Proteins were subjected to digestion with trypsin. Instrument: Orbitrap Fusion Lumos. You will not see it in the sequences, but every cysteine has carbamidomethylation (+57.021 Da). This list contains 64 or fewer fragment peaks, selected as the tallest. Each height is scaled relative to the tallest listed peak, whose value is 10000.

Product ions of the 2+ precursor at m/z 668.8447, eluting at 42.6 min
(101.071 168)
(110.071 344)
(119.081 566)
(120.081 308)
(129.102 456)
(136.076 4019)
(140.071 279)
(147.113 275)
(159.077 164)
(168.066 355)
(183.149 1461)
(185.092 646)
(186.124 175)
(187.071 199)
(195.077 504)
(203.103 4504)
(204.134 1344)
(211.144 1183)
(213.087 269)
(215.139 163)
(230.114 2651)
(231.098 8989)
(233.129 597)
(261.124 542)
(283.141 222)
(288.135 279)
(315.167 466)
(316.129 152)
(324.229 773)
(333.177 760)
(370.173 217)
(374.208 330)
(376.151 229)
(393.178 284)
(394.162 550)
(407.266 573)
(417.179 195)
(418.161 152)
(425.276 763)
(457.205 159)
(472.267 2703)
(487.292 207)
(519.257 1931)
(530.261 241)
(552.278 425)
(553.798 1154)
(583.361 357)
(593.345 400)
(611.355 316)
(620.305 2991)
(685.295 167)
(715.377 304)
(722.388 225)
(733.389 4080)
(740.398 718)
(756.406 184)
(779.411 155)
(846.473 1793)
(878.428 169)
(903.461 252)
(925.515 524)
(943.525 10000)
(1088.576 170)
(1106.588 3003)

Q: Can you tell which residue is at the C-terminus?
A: That is lysine (K).

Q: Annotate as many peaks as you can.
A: 129.10 is y1-H2O, 136.08 is imm Y, 147.11 is y1, 159.08 is int(EG-CO), 183.15 is int(PI-CO), 186.12 is y2-H2O, 187.07 is int(EG), 203.10 is a2, 204.13 is y2, 211.14 is int(PI), 213.09 is b2-H2O, 215.14 is int(LT), 231.10 is b2, 233.13 is int(YP-CO), 261.12 is int(YP), 288.14 is int(TW), 315.17 is y3-H2O, 316.13 is int(WE), 324.23 is int(PIL), 333.18 is y3, 374.21 is int(YPI), 376.15 is b3-H2O, 394.16 is b3, 417.18 is int(TWE), 425.28 is int(PILT), 472.27 is y8++, 487.29 is int(YPIL), 519.26 is y4, 530.26 is int(LTWE), 553.80 is y9++, 611.36 is int(PILTW), 620.31 is y5, 715.38 is y6-H2O, 733.39 is y6, 740.40 is int(PILTWE), 846.47 is y7, 925.52 is y8-H2O, 943.53 is y8, 1088.58 is y9-H2O, 1106.59 is y9

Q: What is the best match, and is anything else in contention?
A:
#1 TQ(deam)YPILTWEGK (98%)

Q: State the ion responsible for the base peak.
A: The m/z 943.525 peak is y8, meaning the last 8 residues (PILTWEGK), charge 1+.

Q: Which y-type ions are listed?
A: y1, y2, y3, y4, y5, y6, y7, y8 and y9.

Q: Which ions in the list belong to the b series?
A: b2 and b3.

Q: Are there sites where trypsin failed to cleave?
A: No.